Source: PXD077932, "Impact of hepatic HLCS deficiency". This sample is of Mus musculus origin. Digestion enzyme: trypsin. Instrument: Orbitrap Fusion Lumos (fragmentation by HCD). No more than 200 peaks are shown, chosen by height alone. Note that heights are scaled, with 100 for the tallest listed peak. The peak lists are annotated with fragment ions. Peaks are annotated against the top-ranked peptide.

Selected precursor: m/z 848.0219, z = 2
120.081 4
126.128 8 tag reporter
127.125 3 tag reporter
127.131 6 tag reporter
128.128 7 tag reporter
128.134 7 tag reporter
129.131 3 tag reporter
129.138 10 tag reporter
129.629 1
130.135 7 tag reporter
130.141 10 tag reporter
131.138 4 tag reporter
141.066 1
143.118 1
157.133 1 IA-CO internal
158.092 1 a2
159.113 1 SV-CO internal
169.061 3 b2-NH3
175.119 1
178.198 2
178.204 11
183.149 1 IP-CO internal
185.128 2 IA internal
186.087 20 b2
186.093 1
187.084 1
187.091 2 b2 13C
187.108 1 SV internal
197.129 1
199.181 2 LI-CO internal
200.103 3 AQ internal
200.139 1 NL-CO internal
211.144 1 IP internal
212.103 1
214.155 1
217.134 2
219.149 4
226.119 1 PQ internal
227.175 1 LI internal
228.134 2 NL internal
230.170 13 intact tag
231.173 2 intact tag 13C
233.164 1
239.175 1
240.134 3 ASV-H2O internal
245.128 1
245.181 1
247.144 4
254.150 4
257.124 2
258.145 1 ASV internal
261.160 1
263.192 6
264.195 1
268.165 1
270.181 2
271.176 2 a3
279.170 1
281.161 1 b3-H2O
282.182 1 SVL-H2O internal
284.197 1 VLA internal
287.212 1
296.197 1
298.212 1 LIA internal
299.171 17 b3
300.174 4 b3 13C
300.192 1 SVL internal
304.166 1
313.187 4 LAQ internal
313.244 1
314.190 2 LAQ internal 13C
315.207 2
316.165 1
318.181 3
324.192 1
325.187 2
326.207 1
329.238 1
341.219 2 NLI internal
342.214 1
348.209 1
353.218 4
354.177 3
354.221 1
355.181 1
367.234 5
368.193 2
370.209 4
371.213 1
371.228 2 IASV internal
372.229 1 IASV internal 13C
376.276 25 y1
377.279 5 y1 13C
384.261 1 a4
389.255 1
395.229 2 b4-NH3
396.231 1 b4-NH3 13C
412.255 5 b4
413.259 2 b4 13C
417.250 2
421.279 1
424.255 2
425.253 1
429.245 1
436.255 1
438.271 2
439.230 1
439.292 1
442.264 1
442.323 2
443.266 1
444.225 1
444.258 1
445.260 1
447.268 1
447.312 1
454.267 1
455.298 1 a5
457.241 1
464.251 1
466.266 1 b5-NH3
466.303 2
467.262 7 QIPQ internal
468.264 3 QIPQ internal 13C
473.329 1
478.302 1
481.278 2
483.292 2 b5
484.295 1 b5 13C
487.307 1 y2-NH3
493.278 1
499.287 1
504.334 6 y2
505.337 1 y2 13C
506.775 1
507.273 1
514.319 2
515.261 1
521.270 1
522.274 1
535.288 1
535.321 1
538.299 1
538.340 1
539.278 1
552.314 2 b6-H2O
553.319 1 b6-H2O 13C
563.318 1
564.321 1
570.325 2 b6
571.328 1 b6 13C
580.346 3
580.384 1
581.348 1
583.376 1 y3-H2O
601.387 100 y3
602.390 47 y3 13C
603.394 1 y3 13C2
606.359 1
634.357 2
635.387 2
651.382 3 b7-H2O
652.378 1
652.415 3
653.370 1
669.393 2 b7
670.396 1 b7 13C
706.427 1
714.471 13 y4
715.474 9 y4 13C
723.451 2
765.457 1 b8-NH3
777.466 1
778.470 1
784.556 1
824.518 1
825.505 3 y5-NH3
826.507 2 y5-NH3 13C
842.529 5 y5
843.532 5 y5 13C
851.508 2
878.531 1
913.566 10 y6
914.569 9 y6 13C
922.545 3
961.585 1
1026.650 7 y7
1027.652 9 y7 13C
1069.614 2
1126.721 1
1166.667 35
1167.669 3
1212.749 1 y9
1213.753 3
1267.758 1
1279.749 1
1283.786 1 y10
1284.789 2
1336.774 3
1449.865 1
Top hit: ANLIASVLAQIPQK[+229.1629], 0.99
Calculated mass: 1694.0293 Da; Precursor error: -0.1 ppm; Protein's organism: Mus musculus; Measured neutral mass: 1694.029 Da; Order not shown by the fragments: A1-N2